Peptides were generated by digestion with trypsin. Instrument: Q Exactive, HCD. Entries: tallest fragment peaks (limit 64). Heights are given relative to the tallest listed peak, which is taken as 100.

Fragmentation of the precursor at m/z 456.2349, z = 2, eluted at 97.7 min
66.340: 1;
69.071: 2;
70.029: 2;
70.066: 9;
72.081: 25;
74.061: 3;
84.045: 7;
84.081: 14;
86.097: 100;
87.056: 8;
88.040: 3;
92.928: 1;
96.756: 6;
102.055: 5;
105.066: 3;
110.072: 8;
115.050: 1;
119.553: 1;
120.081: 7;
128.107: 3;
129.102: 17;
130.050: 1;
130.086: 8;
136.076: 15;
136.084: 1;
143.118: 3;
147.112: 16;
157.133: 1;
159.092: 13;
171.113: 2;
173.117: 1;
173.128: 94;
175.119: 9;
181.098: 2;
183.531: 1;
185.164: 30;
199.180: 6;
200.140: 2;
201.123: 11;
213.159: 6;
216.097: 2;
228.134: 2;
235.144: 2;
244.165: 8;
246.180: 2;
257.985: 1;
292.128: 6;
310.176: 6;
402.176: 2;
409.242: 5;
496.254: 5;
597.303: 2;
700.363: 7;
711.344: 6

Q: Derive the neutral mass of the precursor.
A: Neutral mass: 910.455 Da; formula: (m/z − 1.00728) × 2.

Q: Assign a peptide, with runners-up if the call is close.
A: SINTWYK
P(correct): 0.99

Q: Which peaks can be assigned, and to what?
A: {"74.061": "imm(T)", "84.081": "imm(K-NH3)", "86.097": "imm(L/I)", "87.056": "imm(N)", "129.102": "y1-H2O", "130.086": "y1-NH3", "136.076": "imm(Y)", "147.112": "y1", "159.092": "imm(W)", "173.128": "a2", "200.140": "int IN-CO", "201.123": "b2", "216.097": "int NT", "228.134": "int IN", "310.176": "y2", "402.176": "int NTW", "496.254": "y3", "597.303": "y4", "711.344": "y5"}

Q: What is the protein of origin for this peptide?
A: Peripheral-type benzodiazepine receptor (TRIADDRAFT_63738, B3RRN2, Trichoplax adhaerens), residues 28 to 34.

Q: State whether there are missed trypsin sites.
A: None.

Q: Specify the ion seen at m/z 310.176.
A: The m/z 310.176 peak is y2, meaning the last 2 residues (YK), charge 1+.